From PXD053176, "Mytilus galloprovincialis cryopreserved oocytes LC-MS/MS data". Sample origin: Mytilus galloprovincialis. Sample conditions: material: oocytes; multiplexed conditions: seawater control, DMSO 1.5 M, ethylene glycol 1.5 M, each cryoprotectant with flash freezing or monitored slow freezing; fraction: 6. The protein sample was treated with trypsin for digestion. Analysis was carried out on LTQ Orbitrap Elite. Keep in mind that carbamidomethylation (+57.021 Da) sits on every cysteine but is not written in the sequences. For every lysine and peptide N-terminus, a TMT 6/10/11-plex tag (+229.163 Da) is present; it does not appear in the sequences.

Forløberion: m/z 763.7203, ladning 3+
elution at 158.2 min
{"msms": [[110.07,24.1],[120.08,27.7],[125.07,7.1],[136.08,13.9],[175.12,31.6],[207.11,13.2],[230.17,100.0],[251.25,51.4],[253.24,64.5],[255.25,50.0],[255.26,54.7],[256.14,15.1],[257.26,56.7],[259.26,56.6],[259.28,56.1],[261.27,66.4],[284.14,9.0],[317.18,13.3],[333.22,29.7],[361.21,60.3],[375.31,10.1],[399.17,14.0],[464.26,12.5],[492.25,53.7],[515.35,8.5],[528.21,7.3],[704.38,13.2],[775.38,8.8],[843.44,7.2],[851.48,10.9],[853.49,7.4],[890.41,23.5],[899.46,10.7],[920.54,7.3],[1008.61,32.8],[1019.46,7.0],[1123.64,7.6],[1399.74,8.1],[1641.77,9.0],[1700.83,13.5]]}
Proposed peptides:
- MMPWDEFDAYELKR - 99%
Modified residues: only the fixed ones
Chemical formula: C99[13C]8H159N21[15N]2O28S2
Theoretical neutral mass: 2288.1375 Da
Precursor error: +0.7 ppm
Matched intensity: 43%
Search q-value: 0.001
From protein: Annexin (MGAL_10B077544, A0A8B6CAA6)
Location: 239-252
Measured neutral mass: 2288.139 Da
Cleavage: one end was not made by the enzyme
Identified fragments:
m/z 120.08: immonium F
m/z 136.08: immonium Y
m/z 175.12: y1
m/z 230.17: whole tag
m/z 333.22: a1
m/z 361.21: b1
m/z 399.17: internal PWD
m/z 464.26: a2
m/z 492.25: b2
m/z 515.35: y2-NH3
m/z 528.21: internal PWDE
m/z 775.38: b4
m/z 890.41: b5
m/z 899.46: y12(2+)
m/z 920.54: y5-NH3
m/z 1008.61: y6
m/z 1019.46: b6
m/z 1123.64: y7
m/z 1399.74: y9